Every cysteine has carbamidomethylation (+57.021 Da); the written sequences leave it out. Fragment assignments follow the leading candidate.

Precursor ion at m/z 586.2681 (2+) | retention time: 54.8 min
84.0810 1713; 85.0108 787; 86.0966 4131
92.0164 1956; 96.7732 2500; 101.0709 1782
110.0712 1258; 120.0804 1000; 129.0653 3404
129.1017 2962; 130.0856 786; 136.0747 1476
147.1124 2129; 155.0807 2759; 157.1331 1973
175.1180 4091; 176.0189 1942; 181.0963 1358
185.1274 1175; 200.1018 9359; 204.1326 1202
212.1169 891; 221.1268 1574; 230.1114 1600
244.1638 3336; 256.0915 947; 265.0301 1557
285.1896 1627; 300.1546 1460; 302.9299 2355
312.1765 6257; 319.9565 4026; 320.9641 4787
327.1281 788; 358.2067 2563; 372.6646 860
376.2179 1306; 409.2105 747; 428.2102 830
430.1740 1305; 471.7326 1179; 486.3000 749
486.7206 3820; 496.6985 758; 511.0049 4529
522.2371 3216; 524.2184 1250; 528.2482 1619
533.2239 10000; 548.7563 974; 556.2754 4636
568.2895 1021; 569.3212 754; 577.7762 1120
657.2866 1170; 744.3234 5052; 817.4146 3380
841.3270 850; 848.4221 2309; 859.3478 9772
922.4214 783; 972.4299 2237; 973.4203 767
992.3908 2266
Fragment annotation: 86.0966 is Imm-L/I, 101.0709 is a2+, 110.0712 is Imm-H, 129.0653 is b2+, 157.1331 is int(AL-CO), 175.1180 is y1+, 185.1274 is int(AL), 200.1018 is b3+, 300.1546 is int(ALD), 312.1765 is y2+, 372.6646 is y6++, 428.2102 is b5+, 430.1740 is y7++, 486.7206 is y8++, 522.2371 is y9++, 528.2482 is y4+, 548.7563 is y10-H2O++, 657.2866 is y5+, 744.3234 is y6+, 841.3270 is y7-H2O+, 859.3478 is y7+, 972.4299 is y8+
Assignment: GAALDSETDHR
ID confidence: 0.99
Monoisotopic mass: 1170.5265 Da | Matched intensity: 44% | Cleavages seen: 8 of 10 | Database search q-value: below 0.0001 | Measured neutral mass: 1170.522 Da | Order not fixed by the main ion series: G1-A2, T8-D9

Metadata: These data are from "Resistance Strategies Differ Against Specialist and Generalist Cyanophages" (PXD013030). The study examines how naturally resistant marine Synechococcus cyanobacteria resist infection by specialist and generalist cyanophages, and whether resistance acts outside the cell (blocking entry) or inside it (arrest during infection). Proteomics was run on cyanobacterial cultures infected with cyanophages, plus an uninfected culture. Experimental condition: organism: Synechococcus; treatment: cyanophage infection. Enzyme: trypsin. Instrument: Q Exactive; fragmentation: HCD.